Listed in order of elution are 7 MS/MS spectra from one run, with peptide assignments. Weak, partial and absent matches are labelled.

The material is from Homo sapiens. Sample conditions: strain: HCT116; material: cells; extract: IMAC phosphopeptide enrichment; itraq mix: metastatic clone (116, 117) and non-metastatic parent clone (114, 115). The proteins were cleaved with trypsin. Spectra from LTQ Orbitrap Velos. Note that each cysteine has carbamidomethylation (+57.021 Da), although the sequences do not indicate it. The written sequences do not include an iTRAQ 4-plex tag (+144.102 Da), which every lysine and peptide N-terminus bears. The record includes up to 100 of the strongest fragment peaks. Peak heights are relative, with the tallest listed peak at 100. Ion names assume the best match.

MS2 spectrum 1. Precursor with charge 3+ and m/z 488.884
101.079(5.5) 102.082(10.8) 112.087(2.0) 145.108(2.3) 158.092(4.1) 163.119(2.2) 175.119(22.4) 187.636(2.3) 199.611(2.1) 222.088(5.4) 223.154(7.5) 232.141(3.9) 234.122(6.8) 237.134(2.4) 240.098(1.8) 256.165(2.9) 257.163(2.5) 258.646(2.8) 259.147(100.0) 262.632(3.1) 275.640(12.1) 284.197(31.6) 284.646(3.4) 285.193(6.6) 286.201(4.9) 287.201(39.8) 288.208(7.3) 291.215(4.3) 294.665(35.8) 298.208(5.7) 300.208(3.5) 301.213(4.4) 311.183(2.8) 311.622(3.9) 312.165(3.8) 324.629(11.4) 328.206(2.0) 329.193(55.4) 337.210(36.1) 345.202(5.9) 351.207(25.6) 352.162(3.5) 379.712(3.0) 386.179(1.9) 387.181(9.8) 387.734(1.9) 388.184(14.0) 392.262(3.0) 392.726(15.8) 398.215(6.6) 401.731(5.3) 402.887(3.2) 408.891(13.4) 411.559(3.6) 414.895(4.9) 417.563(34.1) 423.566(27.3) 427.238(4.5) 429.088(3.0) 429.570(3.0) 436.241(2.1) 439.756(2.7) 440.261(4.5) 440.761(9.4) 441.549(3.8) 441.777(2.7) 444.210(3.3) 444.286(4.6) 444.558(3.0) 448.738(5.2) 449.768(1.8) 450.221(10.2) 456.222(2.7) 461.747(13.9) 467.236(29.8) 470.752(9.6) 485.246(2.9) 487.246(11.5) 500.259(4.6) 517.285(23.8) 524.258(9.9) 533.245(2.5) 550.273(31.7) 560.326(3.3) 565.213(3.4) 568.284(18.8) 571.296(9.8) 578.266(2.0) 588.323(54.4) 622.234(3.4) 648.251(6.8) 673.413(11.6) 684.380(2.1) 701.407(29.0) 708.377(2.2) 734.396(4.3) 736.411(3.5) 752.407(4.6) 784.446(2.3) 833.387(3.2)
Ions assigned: 259.147 -> b3(2+), 329.193 -> y3, 588.323 -> b4, 294.665 -> b4(2+), 701.407 -> b5, 351.207 -> b5(2+), 517.285 -> b3, 175.119 -> y1, 392.726 -> b6-98(2+), 673.413 -> a5, 571.296 -> b4-17, 398.215 -> y4-98, 500.259 -> b3-17, 301.213 -> b1, 158.092 -> y1-17, 232.141 -> y2, 312.165 -> y3-17, 565.213 -> y5-18, 560.326 -> a4, 485.246 -> y5-98, 311.183 -> y3-18, 456.222 -> precursor-98(3+), 145.108 -> whole tag, 784.446 -> b6-98, 199.611 -> y4-98(2+), 436.241 -> b7-98(2+), 684.380 -> b5-17, 112.087 -> immonium R-17
Best hit: RTDALT[+79.9663]SS[+79.9663]PGR (65%); or RTDALTS[+79.9663]S[+79.9663]PGR (35%)
The peaks do not settle the modification site.

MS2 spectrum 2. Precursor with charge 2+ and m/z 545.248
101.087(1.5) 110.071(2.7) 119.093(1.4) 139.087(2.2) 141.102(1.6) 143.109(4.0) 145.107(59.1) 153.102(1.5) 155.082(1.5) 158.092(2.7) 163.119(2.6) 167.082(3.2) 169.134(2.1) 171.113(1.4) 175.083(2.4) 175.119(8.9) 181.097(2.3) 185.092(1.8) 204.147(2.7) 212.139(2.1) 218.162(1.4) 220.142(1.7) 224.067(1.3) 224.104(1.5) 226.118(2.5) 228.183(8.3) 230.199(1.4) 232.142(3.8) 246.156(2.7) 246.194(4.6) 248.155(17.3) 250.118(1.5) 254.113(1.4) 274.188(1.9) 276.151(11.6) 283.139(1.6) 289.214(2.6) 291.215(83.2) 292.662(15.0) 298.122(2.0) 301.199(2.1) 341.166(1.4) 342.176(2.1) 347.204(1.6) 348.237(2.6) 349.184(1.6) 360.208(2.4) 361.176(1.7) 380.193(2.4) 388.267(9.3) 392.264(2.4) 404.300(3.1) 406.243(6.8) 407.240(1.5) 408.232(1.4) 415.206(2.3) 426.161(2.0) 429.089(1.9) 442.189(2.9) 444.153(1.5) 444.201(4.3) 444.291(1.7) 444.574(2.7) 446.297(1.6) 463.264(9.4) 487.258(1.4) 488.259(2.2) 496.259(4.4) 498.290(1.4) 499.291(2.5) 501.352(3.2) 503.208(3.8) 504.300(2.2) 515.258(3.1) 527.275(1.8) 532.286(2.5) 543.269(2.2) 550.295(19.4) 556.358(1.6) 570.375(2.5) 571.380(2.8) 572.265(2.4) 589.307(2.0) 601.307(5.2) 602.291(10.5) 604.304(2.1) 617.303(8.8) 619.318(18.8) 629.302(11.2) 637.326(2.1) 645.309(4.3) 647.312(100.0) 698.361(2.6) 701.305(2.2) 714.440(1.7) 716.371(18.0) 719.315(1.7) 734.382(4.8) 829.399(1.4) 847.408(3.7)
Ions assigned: 291.215 -> y1, 550.295 -> y4, 619.318 -> y5-98, 716.371 -> y6-98, 248.155 -> a1, 276.151 -> b1, 463.264 -> y3, 406.243 -> y2, 496.259 -> precursor-98(2+), 532.286 -> y4-18, 701.305 -> b6-98, 274.188 -> y1-17
Best hit: MPS[+79.9663]SGDK (95%)

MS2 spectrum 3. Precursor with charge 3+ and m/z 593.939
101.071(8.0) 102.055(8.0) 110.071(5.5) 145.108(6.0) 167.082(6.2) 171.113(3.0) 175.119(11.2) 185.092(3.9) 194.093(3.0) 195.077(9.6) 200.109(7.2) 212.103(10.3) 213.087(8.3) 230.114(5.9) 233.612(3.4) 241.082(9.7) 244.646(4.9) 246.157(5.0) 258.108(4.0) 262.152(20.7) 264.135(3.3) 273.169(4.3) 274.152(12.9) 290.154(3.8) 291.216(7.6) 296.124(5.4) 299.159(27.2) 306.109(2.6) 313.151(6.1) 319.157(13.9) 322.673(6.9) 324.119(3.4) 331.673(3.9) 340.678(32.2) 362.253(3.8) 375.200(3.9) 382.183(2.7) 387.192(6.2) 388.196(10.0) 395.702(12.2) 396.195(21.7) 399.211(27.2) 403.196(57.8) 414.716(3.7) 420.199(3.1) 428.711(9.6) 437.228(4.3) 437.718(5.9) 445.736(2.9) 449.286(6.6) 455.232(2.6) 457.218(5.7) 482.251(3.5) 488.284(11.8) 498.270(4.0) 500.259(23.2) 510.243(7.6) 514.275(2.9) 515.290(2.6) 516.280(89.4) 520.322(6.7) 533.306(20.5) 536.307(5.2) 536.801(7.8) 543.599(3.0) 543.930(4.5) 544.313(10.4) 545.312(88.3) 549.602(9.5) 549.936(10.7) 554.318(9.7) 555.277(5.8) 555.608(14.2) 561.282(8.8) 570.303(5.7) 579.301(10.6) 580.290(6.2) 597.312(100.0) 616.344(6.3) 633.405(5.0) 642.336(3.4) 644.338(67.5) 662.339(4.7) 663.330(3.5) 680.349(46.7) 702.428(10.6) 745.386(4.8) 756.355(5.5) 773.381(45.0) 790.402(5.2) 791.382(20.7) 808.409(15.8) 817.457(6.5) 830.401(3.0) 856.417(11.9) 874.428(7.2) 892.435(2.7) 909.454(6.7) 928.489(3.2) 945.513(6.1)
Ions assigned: 597.312 -> y5, 516.280 -> b3, 644.338 -> b4, 403.196 -> b2, 680.349 -> y6-98, 773.381 -> b5, 340.678 -> y6-98(2+), 299.159 -> y5(2+), 399.211 -> y3, 500.259 -> y4, 262.152 -> y2, 808.409 -> y7-98, 274.152 -> b1, 856.417 -> b6-18, 488.284 -> a3, 175.119 -> y1, 579.301 -> y5-18, 212.103 -> int TQ-18, 561.282 -> precursor-98(3+), 101.071 -> immonium Q, 102.055 -> immonium E, 200.109 -> y3(2+), 874.428 -> b6, 909.454 -> y8-98, 616.344 -> a4, 580.290 -> y5-17, 145.108 -> whole tag, 230.114 -> int TQ, 110.071 -> immonium H, 756.355 -> b5-17, 246.157 -> a1, 745.386 -> a5, 498.270 -> b3-18, 258.108 -> int QE, 375.200 -> a2, 290.154 -> y5-18(2+), 482.251 -> y4-18, 382.183 -> y3-17, 455.232 -> y8-98(2+)
Best hit: EEIQETQT[+79.9663]PTHSR (99%)

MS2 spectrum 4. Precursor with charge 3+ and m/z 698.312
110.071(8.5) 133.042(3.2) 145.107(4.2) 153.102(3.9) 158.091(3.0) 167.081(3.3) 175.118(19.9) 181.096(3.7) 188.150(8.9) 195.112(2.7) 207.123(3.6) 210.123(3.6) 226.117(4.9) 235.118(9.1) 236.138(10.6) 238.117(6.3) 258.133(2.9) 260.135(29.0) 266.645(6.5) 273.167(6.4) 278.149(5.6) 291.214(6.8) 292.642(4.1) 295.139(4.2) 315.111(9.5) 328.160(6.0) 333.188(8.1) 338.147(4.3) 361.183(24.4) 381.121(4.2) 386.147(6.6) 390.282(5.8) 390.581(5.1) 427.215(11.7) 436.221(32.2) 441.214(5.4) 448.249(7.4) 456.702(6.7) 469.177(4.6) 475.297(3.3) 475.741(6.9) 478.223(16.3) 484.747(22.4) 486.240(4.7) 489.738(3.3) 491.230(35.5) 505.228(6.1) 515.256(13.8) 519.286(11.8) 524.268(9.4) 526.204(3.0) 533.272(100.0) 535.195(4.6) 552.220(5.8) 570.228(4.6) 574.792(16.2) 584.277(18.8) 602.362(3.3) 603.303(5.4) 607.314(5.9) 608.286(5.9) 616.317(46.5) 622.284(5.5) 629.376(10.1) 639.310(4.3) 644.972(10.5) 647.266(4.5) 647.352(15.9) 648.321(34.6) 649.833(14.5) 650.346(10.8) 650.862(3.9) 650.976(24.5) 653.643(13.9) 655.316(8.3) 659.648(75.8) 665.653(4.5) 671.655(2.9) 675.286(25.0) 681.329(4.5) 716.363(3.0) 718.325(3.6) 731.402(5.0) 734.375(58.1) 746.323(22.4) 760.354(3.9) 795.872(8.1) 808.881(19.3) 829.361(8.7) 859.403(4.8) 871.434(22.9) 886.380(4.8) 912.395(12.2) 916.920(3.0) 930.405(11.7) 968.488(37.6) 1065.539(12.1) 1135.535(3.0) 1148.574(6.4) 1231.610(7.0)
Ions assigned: 533.272 -> y10(2+), 734.375 -> y7, 968.488 -> y9, 436.221 -> y8(2+), 260.135 -> b1, 675.286 -> b5, 361.183 -> b2, 871.434 -> y8, 746.323 -> b6, 484.747 -> y9(2+), 175.118 -> y1, 574.792 -> y11-98(2+), 515.256 -> b4, 1065.539 -> y10, 519.286 -> y5, 427.215 -> y8-18(2+), 930.405 -> b8-98, 315.111 -> int PGC, 524.268 -> y10-18(2+), 235.118 -> int PH, 829.361 -> b7-18, 110.071 -> immonium H, 333.188 -> a2, 448.249 -> y4, 475.741 -> y9-18(2+), 386.147 -> int PGCA, 1148.574 -> y11-98, 665.653 -> precursor-98(3+), 145.107 -> whole tag, 718.325 -> a6, 207.123 -> int PH-28, 133.042 -> immonium C(cam), 716.363 -> y7-18, 158.091 -> y1-17, 195.112 -> int PP
Best hit: DTPGCATT[+79.9663]PPHSQASSVR (98%)

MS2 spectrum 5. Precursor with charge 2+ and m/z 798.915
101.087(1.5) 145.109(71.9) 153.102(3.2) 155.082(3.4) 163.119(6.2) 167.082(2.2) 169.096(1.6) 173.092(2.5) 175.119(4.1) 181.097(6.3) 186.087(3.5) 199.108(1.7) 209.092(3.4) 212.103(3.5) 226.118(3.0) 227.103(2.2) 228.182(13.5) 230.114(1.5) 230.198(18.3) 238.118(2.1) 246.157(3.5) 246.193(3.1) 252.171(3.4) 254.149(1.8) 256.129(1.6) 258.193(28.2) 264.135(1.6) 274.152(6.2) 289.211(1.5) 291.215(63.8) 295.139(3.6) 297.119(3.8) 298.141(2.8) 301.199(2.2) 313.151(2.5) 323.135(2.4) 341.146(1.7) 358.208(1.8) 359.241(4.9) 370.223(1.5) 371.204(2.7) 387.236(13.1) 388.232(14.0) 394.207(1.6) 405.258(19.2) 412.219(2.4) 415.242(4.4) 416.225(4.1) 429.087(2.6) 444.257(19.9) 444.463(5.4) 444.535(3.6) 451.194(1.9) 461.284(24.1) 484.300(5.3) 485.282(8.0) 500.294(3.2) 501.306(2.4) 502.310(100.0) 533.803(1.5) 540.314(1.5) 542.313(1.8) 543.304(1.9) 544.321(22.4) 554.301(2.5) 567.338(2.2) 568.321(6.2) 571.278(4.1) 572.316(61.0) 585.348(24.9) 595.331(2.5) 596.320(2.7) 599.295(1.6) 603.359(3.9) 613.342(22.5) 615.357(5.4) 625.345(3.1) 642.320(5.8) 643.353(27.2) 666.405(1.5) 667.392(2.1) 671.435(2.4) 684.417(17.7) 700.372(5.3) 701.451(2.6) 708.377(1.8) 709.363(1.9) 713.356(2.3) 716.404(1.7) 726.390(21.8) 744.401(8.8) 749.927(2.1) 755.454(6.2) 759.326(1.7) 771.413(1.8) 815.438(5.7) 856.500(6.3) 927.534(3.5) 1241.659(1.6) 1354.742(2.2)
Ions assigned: 502.310 -> y3, 145.109 -> whole tag, 291.215 -> y1, 572.316 -> b4, 258.193 -> b1, 643.353 -> b5, 585.348 -> y4-98, 544.321 -> a4, 726.390 -> b6-18, 444.257 -> b3, 405.258 -> y2, 230.198 -> a1, 684.417 -> y5-98, 388.232 -> y2-17, 387.236 -> b2, 744.401 -> b6, 485.282 -> y3-17, 856.500 -> y7-98, 755.454 -> y6-98, 815.438 -> b7, 615.357 -> a5, 484.300 -> y3-18, 359.241 -> a2, 212.103 -> int PN, 186.087 -> int GQ, 927.534 -> y8-98, 155.082 -> int AT-18, 625.345 -> b5-18, 554.301 -> b4-18, 173.092 -> int AT, 749.927 -> precursor-98(2+), 716.404 -> a6, 1241.659 -> y11-98
Best hit: LEGQATAVT[+79.9663]PNK (99%)

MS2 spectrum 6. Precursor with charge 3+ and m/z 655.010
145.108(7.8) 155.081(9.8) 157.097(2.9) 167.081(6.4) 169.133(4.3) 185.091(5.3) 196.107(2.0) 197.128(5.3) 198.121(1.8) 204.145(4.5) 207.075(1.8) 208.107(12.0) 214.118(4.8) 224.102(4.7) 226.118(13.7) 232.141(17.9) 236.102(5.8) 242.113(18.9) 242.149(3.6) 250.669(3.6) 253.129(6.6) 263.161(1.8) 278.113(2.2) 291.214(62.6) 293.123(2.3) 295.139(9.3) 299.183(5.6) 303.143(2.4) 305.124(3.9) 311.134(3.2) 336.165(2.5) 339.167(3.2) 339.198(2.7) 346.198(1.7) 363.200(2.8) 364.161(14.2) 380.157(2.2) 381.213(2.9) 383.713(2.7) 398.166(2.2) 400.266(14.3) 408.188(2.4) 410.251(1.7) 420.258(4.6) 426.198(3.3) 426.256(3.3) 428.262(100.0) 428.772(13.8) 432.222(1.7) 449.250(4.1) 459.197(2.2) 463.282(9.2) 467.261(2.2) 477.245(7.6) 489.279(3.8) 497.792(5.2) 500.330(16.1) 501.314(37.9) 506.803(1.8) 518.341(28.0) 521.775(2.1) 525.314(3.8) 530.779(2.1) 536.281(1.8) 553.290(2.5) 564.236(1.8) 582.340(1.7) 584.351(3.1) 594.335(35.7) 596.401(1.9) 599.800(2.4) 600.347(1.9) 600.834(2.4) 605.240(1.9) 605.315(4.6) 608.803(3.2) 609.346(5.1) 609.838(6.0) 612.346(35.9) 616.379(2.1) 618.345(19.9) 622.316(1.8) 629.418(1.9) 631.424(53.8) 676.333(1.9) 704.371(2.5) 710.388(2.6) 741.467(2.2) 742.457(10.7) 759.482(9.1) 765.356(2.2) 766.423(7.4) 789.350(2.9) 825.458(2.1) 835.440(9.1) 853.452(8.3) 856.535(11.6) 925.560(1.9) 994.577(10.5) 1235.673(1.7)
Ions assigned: 428.262 -> b3, 291.214 -> y1, 631.424 -> y4, 501.314 -> y3-17, 612.346 -> b5, 594.335 -> b5-18, 518.341 -> y3, 242.113 -> int SPG, 232.141 -> b1, 500.330 -> y3-18, 400.266 -> a3, 428.772 -> y6(2+), 226.118 -> int PQ, 856.535 -> y6, 742.457 -> y5-17, 155.081 -> int PG, 463.282 -> y7-98(2+), 759.482 -> y5, 835.440 -> b8-18, 853.452 -> b8, 145.108 -> whole tag, 766.423 -> b7, 167.081 -> int PS-18, 185.091 -> int PS, 197.128 -> int PV, 224.102 -> int SPG-18, 420.258 -> y6-17(2+), 204.145 -> a1, 169.133 -> int PV-28, 525.314 -> b4, 242.149 -> int QL, 426.198 -> int PSPGS, 339.167 -> int PSPG, 584.351 -> a5, 381.213 -> int PVPS, 157.097 -> int PS-28, 467.261 -> int PQLQ, 825.458 -> a8, 676.333 -> y11(2+), 925.560 -> y7-98, 506.803 -> y8-98(2+), 198.121 -> int PQ-28, 410.251 -> b3-18
Best hit: SPVPSPGSSS[+79.9663]PQLQVK (95%)

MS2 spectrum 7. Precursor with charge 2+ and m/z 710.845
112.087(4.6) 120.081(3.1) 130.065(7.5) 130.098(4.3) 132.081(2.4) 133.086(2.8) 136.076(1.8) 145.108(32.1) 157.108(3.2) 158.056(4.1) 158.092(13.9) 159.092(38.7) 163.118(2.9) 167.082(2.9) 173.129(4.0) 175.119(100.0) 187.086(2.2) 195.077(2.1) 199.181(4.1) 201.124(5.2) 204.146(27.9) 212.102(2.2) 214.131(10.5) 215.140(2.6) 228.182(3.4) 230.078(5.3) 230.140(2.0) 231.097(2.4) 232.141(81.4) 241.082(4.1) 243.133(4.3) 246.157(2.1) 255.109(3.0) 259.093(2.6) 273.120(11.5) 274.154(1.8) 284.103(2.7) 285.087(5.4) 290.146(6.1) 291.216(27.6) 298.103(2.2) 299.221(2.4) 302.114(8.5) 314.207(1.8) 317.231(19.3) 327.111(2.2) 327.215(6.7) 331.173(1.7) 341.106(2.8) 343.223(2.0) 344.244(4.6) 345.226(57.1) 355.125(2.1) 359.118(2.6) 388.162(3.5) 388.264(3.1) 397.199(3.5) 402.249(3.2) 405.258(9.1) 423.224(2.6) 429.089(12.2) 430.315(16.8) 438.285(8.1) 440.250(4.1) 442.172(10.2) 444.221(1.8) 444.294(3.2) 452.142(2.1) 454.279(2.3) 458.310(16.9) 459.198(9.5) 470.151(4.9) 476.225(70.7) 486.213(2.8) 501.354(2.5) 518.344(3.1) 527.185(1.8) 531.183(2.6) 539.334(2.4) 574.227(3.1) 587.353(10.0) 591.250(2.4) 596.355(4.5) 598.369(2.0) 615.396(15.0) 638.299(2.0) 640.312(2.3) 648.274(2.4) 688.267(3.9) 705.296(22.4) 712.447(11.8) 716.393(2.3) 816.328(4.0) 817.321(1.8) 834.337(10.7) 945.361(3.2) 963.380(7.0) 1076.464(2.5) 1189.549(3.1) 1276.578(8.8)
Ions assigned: 175.119 -> y1, 232.141 -> b1, 476.225 -> y3, 345.226 -> b2, 159.092 -> immonium W, 145.108 -> whole tag, 204.146 -> a1, 705.296 -> y6, 317.231 -> a2, 458.310 -> b3, 430.315 -> a3, 158.092 -> y1-17, 273.120 -> y2-17, 834.337 -> y7, 587.353 -> b4, 459.198 -> y3-17, 302.114 -> int DW, 963.380 -> y8, 327.215 -> b2-18, 290.146 -> y2, 230.078 -> int GGD, 112.087 -> immonium R-17, 243.133 -> int IE, 241.082 -> int EE-18, 816.328 -> y7-18, 688.267 -> y6-17, 157.108 -> y1-18, 574.227 -> y4-17, 1189.549 -> y10, 359.118 -> int EGGD, 215.140 -> int IE-28, 259.093 -> int EE, 1076.464 -> y9, 648.274 -> y5, 591.250 -> y4, 231.097 -> int EE-28, 716.393 -> b5
Best hit: SLIEEGGDWDR (99%)